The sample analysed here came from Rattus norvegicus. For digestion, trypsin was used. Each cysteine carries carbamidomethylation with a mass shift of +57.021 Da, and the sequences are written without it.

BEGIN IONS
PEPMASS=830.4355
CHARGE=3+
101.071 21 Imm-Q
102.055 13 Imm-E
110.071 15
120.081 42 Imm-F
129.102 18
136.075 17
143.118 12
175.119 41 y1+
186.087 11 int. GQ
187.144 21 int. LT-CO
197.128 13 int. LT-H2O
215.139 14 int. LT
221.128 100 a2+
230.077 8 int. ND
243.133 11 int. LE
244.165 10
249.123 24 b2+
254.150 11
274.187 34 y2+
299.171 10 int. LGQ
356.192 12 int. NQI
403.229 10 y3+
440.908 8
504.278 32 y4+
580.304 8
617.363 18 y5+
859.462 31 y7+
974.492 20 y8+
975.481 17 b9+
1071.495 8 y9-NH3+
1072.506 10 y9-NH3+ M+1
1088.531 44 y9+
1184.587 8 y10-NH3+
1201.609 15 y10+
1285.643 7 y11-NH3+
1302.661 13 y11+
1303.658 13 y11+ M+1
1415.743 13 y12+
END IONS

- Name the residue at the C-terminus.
  It is arginine (R).

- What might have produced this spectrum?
  TFEGLGQLEVLTLNDNQITEVR [very high, 99%]

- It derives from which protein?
  Insulin-like growth factor-binding protein complex acid labile subunit (Igfals, P35859), residues 333 to 354.

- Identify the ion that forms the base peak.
  The signal at m/z 221.128 corresponds to a2+, namely the first 2 residues (TF), charge 1+, minus CO.

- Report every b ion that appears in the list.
  b2 and b9.